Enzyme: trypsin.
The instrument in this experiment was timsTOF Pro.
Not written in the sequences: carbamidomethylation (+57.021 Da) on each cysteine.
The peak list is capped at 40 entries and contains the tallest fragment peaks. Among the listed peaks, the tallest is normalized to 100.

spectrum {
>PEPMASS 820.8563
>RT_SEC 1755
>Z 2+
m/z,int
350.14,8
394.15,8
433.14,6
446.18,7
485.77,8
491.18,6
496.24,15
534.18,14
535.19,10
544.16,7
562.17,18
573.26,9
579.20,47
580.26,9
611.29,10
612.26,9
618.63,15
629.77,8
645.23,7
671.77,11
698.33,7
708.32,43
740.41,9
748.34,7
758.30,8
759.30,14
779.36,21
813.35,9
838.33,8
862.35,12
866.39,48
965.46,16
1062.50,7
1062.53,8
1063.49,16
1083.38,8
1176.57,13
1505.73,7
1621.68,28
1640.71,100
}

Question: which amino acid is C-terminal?
Lysine (K).

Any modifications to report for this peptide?
No, none to report.

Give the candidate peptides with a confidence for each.
YGEDNPVSAPDFSDK, 99%

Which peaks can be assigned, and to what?
ion	m/z
b3+	350.14
y4+	496.24
b5-NH3+	562.17
b5+	579.20
y11-NH3++	580.26
y6+	708.32
b7-NH3+	758.30
y7+	779.36
b8+	862.35
y8+	866.39
y9+	965.46
y10+	1062.50
y11+	1176.57
p+	1640.71